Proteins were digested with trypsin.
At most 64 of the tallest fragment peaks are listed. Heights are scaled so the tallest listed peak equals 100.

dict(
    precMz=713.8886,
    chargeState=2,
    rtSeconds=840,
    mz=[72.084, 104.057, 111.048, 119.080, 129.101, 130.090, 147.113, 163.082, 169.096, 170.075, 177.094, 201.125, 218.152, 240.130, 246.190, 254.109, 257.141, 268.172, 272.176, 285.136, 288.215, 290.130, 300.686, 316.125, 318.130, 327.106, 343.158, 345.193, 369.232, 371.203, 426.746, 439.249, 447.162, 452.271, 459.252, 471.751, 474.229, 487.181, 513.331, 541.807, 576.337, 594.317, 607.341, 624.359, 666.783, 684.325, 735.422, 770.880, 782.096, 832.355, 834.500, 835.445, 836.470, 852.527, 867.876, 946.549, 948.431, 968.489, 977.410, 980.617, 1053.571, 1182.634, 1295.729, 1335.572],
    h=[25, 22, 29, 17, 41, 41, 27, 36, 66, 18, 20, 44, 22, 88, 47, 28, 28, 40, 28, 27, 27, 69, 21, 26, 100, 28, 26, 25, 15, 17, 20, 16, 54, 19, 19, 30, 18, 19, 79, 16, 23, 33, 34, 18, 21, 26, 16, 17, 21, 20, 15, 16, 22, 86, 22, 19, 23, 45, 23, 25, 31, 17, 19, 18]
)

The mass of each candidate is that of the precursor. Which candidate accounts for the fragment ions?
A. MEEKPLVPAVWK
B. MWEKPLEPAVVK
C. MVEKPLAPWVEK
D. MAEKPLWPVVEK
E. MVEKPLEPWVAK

Result: B, MWEKPLEPAVVK.

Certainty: 99%
Annotation: 129.10 = y1-H2O, 130.09 = y1-NH3, 147.11 = y1, 246.19 = y2, 290.13 = a2, 318.13 = b2, 369.23 = y7-H2O++, 426.75 = y8++, 447.16 = b3, 513.33 = y5, 607.34 = int(PLEPAV), 624.36 = y6-H2O, 834.50 = y8-H2O, 852.53 = y8, 980.62 = y9, 1295.73 = y11